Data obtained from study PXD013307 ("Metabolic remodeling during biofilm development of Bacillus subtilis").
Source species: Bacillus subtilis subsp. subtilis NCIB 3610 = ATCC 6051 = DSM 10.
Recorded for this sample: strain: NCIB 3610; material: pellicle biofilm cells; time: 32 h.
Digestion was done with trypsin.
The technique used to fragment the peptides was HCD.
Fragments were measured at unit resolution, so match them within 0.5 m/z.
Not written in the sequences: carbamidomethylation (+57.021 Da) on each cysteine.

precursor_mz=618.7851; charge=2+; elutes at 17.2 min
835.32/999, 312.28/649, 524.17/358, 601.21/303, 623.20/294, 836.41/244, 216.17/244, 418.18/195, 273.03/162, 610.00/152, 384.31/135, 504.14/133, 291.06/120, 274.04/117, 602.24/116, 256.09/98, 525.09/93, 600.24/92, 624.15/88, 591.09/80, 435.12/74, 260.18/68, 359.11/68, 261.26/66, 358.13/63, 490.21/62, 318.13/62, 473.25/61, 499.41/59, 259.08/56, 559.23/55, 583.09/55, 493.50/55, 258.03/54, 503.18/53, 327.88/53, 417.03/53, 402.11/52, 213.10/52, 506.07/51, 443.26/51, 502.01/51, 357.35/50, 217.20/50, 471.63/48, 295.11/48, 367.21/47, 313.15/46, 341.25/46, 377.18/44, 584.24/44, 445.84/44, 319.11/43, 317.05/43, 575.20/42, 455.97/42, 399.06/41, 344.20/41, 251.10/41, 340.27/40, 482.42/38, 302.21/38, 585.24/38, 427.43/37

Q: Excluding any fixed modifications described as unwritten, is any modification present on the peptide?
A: Nope.

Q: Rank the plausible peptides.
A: GESQPDVPDHR
Estimated confidence: secure

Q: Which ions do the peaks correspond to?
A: 835.32 (y(7)), 312.28 (y(5)²⁺ or y(2)), 524.17 (y(4)), 623.20 (y(5)), 836.41 (y(7) isotope), 418.18 (y(7)²⁺), 610.00 (parent-H2O²⁺), 274.04 (b(3)), 256.09 (b(3)-H2O), 525.09 (y(4) isotope), 624.15 (y(5) isotope), 402.11 (b(4)), 295.11 (y(2)-NH3)

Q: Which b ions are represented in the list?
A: b3 and b4.

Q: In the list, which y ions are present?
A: y4, y5 and y7.